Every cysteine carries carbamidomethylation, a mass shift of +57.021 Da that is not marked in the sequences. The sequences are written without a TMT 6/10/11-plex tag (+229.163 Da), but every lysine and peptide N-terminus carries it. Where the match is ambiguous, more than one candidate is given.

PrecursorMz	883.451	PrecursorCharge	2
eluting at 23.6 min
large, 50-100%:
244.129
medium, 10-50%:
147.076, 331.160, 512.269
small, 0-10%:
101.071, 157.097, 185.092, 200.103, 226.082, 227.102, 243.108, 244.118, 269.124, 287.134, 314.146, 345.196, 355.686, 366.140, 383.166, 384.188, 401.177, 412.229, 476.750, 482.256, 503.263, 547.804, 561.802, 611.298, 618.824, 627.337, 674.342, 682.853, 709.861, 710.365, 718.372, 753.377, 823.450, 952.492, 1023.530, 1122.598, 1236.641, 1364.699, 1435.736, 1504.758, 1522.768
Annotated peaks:
| m/z | ion |
|---|---|
| 147.076 | y_1 +Q |
| 244.129 | y_2 +P |
| 331.160 | y_3 +S |
| 345.196 | b_1 +D |
| 482.256 | b_2 +H |
| 611.298 | b_3 +E |
| 710.365 | b_4 +V |
| 823.450 | b_5 +I |
| 952.492 | b_6 +E |
| 1023.530 | b_7 +A |
| 512.269 | b_7^2 |
| 1122.598 | b_8 +V |
| 561.802 | b_8^2 |
| 1236.641 | b_9 +N |
| 618.824 | b_9^2 |
| 1364.699 | b_10 +Q |
| 682.853 | b_10^2 |
| 1435.736 | b_11 +A |
| 718.372 | b_11^2 |
| 1522.768 | b_12 +S |
| 227.102 | y_2-NH3 |
| 384.188 | y_4-H2O |
| 503.263 | b_7-H2O^2 |
| 674.342 | b_10-NH3^2 |
| 709.861 | b_11-NH3^2 |
| 1504.758 | b_12-H2O |
| 753.377 | b_12-NH3^2 |
| 157.097 | internal SP-CO |
| 185.092 | internal SP |
| 200.103 | internal QA |
| 243.108 | internal NQ |
| 269.124 | internal QAS-H2O |
| 287.134 | internal QAS |
| 314.146 | internal NQA |
| 401.177 | internal NQAS |
| 101.071 | Imm-Q |
Plausible peptides: {"DHEVIEAVNQASPQ": 0.99}
PTMs: only the fixed ones | Elemental formula: C72[13C]4H121N20[15N]O27 | Monoisotopic mass: 1764.8845 Da | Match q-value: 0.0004 | From protein: IMP cyclohydrolase (DQK91_04830, A0A6P1ZNU9) | Location: 400-413 | Species: Oceanidesulfovibrio marinus | Precursor neutral mass: 1764.887 Da | Cleavage: one end was not made by the enzyme

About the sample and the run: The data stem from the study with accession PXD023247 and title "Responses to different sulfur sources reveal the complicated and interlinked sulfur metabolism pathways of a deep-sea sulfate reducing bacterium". Biological source: Oceanidesulfovibrio marinus. Sample details: run type: fraction series; strain: CS1; material: cells. Proteolytic enzyme: trypsin. Mass spectrometer Q Exactive Plus, fragmentation HCD.